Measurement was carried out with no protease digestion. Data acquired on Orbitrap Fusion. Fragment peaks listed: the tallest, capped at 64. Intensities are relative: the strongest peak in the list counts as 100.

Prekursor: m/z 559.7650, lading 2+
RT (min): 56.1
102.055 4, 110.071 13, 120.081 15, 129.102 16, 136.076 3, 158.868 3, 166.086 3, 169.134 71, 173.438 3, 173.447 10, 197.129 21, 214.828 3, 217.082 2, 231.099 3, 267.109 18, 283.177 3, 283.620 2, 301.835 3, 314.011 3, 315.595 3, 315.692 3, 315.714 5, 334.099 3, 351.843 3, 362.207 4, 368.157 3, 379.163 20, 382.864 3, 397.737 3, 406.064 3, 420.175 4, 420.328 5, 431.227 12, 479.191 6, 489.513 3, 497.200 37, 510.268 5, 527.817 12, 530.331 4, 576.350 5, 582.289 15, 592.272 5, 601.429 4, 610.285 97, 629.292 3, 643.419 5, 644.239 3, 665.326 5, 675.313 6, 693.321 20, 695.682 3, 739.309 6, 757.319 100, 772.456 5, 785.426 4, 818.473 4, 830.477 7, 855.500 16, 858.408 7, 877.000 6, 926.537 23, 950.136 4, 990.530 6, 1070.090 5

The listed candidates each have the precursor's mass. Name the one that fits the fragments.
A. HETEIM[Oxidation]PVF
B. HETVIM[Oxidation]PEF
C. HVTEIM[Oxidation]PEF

Answer A: HETEIM[Oxidation]PVF. b and y ions matched in the spectrum: 8 for A, 3 for B and 1 for C.

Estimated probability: 0.99
Peak assignments: 166.086: y1 | 362.207: y3 | 267.109: b2 | 368.157: b3 | 497.200: b4 | 610.285: b5 | 757.319: b6 | 379.163: b6^2 | 479.191: b4-H2O | 592.272: b5-H2O | 693.321: b6-CH4SO | 739.309: b6-H2O | 582.289: a5 | 169.134: int(PV-CO) | 197.129: int(PV) | 231.099: int(ET) | 102.055: Imm-E | 110.071: Imm-H | 120.081: Imm-F